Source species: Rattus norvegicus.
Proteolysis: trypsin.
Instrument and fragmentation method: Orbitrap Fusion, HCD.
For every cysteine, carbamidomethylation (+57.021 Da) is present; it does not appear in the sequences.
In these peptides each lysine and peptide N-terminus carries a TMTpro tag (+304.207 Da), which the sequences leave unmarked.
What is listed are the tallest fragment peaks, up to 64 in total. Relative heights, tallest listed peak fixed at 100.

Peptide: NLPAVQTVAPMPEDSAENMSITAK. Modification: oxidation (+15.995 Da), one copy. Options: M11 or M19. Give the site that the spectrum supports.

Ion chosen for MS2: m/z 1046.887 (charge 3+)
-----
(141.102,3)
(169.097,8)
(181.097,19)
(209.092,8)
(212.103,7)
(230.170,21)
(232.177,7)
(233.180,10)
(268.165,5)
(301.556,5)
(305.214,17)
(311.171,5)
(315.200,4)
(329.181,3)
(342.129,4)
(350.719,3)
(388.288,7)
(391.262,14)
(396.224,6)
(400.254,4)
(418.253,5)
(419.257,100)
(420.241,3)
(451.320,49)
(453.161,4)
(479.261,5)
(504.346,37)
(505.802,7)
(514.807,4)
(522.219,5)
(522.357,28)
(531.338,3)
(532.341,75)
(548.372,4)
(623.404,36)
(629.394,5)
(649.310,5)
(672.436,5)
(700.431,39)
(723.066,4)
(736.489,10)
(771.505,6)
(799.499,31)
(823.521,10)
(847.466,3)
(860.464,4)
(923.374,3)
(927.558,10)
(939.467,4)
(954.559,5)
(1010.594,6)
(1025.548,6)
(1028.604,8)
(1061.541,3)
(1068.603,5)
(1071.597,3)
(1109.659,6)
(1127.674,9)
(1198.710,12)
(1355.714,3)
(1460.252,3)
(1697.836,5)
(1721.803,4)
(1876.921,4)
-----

Compatible with y6 at 954.559, y7 at 1068.603 and y10 at 1355.714: M11. Not compatible: M19. The modified site is M11, giving NLPAVQTVAPM[Oxidation]PEDSAENMSITAK.

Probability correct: 90%
Assignments:
141.102  internal PA-28
169.097  internal PA
268.165  internal PAV
305.214  cleaved tag
311.171  internal VQT-18
329.181  internal VQT
342.129  internal PED
391.262  a1
396.224  internal PAVQ
419.257  b1
451.320  y1
504.346  a2
522.357  y2
532.341  b2
623.404  y3
629.394  b3
672.436  a4
700.431  b4
736.489  y4
771.505  a5
799.499  b5
823.521  y5
927.558  b6
954.559  y6
1010.594  b7-18
1025.548  precursor-64^3+
1028.604  b7
1068.603  y7
1109.659  b8-18
1127.674  b8
1198.710  b9
1355.714  y10
1876.921  y15-64